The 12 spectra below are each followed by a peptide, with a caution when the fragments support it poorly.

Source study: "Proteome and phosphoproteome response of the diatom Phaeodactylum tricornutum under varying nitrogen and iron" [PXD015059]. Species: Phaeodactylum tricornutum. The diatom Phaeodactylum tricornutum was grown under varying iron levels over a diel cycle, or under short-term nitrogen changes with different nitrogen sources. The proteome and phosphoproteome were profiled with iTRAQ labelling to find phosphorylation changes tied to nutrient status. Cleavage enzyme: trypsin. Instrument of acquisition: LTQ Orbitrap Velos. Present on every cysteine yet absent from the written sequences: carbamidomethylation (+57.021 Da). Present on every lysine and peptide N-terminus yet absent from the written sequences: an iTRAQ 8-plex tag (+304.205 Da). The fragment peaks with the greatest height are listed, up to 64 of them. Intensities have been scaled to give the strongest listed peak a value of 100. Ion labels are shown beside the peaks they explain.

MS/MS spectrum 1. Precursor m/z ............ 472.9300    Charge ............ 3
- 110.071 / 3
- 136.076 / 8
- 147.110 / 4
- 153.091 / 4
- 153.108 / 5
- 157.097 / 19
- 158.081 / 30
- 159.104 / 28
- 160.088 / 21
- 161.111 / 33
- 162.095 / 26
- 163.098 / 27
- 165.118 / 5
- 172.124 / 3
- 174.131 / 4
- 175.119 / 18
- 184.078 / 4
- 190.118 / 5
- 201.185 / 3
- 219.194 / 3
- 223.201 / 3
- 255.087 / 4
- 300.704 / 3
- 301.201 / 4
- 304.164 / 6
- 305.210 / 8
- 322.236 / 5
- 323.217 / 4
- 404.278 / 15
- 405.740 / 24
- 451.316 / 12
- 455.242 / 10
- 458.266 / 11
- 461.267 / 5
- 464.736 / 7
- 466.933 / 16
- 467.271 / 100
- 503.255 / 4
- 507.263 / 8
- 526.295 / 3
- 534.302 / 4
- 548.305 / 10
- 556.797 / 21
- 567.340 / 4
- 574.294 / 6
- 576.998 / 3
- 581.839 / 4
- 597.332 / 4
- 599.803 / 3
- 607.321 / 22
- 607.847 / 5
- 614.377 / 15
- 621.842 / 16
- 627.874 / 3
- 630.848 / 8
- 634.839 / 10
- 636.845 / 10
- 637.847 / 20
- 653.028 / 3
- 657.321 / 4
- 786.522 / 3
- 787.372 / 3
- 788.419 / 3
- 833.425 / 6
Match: unassigned

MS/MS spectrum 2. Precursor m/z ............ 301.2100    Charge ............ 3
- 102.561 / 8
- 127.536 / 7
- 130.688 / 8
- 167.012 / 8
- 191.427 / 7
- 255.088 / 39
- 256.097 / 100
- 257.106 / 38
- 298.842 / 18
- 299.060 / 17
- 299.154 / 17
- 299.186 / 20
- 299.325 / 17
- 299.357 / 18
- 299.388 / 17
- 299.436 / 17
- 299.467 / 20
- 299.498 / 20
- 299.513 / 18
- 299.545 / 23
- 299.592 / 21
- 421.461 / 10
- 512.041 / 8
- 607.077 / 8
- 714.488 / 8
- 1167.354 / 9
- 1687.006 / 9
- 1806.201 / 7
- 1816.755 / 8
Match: unknown

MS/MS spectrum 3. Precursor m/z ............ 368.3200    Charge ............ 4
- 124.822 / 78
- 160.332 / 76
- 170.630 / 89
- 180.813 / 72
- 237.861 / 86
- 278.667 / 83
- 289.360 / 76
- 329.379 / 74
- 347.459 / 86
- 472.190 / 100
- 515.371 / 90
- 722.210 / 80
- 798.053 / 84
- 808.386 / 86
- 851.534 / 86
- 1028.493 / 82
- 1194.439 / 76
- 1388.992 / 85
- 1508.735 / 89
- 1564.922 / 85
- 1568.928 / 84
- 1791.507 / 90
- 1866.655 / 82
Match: unassigned

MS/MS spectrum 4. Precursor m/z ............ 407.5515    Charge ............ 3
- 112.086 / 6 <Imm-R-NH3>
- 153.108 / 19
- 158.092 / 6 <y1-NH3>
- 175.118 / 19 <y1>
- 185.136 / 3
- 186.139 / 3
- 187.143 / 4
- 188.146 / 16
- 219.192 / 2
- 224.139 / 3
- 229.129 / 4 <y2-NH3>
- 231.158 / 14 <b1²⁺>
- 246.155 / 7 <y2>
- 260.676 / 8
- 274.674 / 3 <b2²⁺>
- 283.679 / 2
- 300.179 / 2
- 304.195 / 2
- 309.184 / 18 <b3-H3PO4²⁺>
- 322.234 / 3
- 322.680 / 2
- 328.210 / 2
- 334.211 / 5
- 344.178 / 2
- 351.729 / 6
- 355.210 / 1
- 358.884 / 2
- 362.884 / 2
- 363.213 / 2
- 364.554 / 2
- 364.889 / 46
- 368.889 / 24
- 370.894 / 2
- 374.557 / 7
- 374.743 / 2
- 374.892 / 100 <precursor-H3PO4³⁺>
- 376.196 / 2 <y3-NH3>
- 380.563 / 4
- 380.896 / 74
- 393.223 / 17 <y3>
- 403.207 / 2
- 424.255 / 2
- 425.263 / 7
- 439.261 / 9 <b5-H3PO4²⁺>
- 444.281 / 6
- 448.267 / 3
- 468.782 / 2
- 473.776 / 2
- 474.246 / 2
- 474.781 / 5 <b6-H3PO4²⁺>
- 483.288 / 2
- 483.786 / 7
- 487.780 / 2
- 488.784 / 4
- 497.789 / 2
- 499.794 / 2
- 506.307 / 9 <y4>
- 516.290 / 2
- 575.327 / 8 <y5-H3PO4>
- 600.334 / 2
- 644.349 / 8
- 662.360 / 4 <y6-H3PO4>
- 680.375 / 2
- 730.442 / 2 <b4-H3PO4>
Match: RSS(ph)LFAR - 85%; or RS(ph)SLFAR - 5%
Formula: C43[13C]7H86N16[15N]O16P; Theoretical neutral mass: 1219.6381 Da; Protein match: Uncharacterized protein (PTTT1_LOCUS38166, A0A8J9X7M4); Protein's organism: Phaeodactylum tricornutum; Order taken from the database: none

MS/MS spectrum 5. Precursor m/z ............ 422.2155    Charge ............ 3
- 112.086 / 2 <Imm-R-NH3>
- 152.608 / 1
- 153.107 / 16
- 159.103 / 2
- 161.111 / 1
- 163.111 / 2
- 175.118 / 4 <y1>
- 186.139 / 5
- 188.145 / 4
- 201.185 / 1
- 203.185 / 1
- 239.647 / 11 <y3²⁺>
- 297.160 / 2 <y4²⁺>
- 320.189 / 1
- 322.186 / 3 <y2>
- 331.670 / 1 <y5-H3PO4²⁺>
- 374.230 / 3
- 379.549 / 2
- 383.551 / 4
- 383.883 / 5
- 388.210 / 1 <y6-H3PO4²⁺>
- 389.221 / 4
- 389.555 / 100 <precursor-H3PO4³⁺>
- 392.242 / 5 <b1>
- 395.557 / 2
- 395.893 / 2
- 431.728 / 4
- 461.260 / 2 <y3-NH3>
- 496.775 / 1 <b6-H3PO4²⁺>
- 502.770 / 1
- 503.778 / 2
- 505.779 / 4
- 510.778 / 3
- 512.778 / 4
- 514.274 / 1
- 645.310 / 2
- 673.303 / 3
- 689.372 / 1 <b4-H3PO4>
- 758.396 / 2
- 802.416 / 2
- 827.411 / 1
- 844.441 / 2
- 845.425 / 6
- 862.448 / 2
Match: SLS(ph)DRFR - 95%
Formula: C44[13C]7H86N16[15N]O18P; Theoretical neutral mass: 1263.6280 Da; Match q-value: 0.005; Protein match: RING-type E3 ubiquitin transferase (PHATRDRAFT_45472, B7FXT7); Protein's organism: Phaeodactylum tricornutum; Order taken from the database: L2-S3

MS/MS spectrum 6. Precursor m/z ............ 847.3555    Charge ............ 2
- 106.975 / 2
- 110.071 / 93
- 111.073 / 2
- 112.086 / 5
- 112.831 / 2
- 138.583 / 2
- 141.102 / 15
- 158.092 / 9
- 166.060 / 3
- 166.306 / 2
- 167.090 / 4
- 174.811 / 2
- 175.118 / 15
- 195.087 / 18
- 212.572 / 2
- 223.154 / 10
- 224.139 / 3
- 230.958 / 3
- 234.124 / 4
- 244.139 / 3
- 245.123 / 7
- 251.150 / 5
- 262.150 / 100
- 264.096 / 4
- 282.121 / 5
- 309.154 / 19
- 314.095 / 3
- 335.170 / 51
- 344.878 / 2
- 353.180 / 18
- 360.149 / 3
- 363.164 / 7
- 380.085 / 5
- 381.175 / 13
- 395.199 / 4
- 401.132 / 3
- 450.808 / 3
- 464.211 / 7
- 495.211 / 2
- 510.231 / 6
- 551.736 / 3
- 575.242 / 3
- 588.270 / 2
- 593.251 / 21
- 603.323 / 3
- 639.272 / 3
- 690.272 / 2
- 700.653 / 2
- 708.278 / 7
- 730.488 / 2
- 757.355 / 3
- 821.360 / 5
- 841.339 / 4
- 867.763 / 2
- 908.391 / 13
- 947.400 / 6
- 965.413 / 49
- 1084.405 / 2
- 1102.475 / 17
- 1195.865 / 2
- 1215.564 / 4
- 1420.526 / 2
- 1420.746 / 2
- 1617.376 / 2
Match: unknown

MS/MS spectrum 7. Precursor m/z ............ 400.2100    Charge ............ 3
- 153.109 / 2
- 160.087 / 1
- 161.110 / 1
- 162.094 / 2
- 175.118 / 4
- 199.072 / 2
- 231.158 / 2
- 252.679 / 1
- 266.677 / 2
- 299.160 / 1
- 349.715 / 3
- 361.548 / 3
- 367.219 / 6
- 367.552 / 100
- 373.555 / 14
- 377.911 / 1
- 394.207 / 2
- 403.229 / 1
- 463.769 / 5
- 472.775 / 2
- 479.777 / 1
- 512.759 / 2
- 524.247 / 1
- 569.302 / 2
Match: no reliable match

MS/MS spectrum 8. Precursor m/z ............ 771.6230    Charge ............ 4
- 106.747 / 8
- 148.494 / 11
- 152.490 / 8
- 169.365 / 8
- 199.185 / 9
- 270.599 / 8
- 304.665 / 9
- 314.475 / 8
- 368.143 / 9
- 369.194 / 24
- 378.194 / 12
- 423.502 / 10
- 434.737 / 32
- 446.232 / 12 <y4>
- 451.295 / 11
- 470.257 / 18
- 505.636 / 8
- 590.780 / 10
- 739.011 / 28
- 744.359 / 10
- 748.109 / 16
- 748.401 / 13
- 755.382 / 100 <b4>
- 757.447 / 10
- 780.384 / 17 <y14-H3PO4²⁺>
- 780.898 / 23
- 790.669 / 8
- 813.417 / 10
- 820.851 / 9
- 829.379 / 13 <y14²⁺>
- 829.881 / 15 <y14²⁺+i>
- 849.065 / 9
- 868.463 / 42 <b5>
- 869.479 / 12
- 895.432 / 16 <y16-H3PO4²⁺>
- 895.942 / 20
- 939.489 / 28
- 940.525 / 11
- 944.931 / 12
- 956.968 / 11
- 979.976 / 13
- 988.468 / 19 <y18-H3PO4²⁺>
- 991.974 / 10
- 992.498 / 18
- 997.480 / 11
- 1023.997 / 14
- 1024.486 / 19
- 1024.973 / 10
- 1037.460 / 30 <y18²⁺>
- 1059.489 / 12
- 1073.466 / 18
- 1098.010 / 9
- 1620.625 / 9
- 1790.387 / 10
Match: GYTEIAAGETEPLRETS(ph)TSM(ox)ISPSR - 30%; or GYTEIAAGETEPLRETSTS(ph)M(ox)ISPSR - 25%; or GYTEIAAGETEPLRETST(ph)SM(ox)ISPSR - 15%; or GYTEIAAGETEPLRET(ph)STSM(ox)ISPSR - 15%; or something unlisted - 15%
Protein match: Glucosylceramidase (PHATRDRAFT_54536, B7G0E9); Protein's organism: Phaeodactylum tricornutum

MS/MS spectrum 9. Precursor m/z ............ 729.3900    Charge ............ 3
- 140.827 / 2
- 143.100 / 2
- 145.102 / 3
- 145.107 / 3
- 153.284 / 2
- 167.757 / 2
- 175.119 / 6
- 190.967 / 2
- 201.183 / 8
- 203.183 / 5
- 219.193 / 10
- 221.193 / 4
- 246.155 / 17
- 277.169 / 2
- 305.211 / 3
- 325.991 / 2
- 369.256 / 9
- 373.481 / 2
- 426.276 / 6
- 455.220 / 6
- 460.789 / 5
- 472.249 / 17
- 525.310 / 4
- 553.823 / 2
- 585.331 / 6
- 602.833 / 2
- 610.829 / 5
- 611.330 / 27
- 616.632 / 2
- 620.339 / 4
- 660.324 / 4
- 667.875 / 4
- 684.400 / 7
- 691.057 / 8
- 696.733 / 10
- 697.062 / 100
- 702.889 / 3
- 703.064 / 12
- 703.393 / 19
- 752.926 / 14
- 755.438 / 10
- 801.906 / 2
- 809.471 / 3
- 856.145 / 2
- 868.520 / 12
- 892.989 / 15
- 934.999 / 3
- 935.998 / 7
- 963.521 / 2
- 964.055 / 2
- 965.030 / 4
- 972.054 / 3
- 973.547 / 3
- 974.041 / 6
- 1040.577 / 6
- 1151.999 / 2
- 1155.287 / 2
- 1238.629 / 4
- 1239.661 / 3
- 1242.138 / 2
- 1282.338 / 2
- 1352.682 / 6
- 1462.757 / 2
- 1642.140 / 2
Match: unassigned

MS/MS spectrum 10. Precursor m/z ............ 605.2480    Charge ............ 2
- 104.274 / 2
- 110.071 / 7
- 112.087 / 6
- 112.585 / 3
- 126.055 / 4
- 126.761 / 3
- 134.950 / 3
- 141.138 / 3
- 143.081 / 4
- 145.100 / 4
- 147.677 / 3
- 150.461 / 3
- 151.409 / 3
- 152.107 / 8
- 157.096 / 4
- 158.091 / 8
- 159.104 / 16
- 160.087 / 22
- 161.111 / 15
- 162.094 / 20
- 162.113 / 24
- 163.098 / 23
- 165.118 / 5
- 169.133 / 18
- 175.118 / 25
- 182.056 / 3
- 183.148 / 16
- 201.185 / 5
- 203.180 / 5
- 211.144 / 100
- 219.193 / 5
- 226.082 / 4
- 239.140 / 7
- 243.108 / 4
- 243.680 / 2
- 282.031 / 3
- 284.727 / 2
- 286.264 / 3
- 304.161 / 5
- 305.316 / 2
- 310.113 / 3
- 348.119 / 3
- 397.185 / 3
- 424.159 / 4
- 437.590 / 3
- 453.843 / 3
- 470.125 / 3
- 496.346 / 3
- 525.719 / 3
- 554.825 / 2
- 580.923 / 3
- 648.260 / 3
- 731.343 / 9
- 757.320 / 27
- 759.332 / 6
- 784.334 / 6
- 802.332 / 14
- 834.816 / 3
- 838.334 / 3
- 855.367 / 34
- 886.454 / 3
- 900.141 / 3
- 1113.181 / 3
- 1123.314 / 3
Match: unknown

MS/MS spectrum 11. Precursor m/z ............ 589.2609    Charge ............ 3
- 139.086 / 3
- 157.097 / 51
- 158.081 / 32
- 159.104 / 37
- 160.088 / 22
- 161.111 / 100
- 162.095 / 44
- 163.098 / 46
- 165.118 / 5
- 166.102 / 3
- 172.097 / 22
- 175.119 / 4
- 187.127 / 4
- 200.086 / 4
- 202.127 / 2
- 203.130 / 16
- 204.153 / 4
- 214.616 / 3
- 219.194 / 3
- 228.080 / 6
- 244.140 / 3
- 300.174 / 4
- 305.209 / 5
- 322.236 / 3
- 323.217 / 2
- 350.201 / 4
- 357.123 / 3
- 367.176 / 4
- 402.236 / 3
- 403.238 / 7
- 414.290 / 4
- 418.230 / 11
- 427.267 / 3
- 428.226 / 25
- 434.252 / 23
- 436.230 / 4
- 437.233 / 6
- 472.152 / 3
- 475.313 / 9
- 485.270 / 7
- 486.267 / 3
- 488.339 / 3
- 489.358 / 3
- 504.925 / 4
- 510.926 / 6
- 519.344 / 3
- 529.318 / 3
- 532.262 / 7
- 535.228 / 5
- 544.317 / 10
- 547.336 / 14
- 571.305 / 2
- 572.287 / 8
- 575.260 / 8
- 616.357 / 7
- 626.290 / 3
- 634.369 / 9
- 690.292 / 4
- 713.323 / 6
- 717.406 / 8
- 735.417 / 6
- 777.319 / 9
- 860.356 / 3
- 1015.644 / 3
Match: no peptide assigned

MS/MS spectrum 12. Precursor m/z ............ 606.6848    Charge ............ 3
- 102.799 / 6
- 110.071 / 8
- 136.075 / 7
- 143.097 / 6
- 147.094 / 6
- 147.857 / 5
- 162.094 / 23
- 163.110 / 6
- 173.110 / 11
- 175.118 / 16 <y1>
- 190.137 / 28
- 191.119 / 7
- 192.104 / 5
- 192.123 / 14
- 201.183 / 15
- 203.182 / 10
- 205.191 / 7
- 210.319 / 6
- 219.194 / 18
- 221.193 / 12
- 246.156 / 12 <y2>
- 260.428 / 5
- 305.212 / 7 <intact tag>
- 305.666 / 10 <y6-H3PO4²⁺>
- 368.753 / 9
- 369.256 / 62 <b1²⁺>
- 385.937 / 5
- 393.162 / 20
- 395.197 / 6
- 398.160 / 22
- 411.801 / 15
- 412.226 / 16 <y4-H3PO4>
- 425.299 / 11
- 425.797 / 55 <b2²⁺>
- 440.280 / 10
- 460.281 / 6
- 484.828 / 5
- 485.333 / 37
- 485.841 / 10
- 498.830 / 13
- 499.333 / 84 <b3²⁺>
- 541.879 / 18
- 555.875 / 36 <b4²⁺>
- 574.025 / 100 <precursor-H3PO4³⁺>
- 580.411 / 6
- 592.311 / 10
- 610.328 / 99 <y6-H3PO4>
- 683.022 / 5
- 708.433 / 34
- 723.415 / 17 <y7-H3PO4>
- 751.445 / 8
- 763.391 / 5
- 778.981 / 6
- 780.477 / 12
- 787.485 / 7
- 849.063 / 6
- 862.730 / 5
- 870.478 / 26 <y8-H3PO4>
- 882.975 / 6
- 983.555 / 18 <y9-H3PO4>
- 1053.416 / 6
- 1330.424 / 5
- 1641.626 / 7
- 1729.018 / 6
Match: KIFIPTPS(ph)AR - 65%; or KIFIPT(ph)PSAR - 15%; or something unlisted - 20%